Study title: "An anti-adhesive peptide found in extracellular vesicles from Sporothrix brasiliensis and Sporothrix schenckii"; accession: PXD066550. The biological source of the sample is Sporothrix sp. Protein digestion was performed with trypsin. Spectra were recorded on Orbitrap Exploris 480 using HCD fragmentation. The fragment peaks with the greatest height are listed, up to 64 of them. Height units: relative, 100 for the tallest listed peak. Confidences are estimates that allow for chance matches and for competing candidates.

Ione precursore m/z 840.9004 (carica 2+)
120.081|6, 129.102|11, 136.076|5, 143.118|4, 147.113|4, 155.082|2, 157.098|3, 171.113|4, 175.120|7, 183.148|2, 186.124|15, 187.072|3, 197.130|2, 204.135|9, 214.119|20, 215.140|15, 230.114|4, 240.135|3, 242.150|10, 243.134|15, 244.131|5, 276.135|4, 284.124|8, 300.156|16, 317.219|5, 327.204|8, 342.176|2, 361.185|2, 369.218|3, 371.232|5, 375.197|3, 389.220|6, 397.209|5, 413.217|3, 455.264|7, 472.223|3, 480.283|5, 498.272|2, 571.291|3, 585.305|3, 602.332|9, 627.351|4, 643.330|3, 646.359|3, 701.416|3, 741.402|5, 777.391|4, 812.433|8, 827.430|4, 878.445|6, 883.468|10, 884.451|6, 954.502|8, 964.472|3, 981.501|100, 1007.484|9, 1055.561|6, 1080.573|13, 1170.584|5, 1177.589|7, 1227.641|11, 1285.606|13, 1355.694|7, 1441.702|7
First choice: GLADM[+15.9949]GLETMTEIQR
Probability: 0.90
Elemental formula: C68H117N19O26S2; Calculated monoisotopic mass: 1679.7859 Da; Backbone bonds with an ion: 8 of 14; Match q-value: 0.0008
Interpreted peaks:
120.081|6 none, 129.102|11 none, 136.076|5 none, 143.118|4 a(2), 147.113|4 none, 155.082|2 none, 157.098|3 none, 171.113|4 b(2), 175.120|7 y(1), 183.148|2 none, 186.124|15 none, 187.072|3 none, 197.130|2 none, 204.135|9 none, 214.119|20 none, 215.140|15 none, 230.114|4 none, 240.135|3 none, 242.150|10 b(3), 243.134|15 none, 244.131|5 none, 276.135|4 none, 284.124|8 none, 300.156|16 none, 317.219|5 none, 327.204|8 none, 342.176|2 none, 361.185|2 none, 369.218|3 none, 371.232|5 none, 375.197|3 none, 389.220|6 none, 397.209|5 none, 413.217|3 none, 455.264|7 none, 472.223|3 none, 480.283|5 none, 498.272|2 none, 571.291|3 none, 585.305|3 none, 602.332|9 none, 627.351|4 none, 643.330|3 none, 646.359|3 y(5), 701.416|3 none, 741.402|5 none, 777.391|4 y(6), 812.433|8 none, 827.430|4 none, 878.445|6 y(7), 883.468|10 none, 884.451|6 none, 954.502|8 none, 964.472|3 none, 981.501|100 none, 1007.484|9 y(8), 1055.561|6 none, 1080.573|13 none, 1170.584|5 none, 1177.589|7 y(10), 1227.641|11 none, 1285.606|13 none, 1355.694|7 none, 1441.702|7 none